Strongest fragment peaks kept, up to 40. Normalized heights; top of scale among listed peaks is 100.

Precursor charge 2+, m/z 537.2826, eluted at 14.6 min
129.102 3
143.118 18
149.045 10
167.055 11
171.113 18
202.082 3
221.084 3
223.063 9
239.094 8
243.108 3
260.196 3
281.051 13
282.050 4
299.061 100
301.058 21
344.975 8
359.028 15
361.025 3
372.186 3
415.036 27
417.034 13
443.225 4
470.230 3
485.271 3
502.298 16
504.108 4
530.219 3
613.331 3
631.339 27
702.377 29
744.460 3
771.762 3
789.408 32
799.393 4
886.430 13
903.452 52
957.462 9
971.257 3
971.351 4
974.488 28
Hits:
1. VANSAENQLK (99%)
Explained intensity: 50%
Backbone bonds with an ion: 7 of 9
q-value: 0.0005
Protein: Clu domain-containing protein (SS50377_12349, V6M318)
Organism: Spironucleus salmonicida
Annotated peaks: y2 = 260.196; y4 = 502.298; y5 = 631.339; y6 = 702.377; y7 = 789.408; y8 = 903.452; y9 = 974.488; b2 = 171.113; b4 = 372.186; b5 = 443.225; y1-H2O = 129.102; y4-NH3 = 485.271; y5-H2O = 613.331; y8-NH3 = 886.430; y9-NH3 = 957.462; a2 = 143.118; NS internal = 202.082; NQ internal = 243.108

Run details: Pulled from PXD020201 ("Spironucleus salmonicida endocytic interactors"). Source organism: Spironucleus salmonicida. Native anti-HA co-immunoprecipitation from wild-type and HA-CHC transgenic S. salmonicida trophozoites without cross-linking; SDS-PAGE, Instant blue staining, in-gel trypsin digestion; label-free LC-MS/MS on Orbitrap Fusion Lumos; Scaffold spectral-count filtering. Digestion: trypsin. The measurements were made on Orbitrap Fusion Lumos.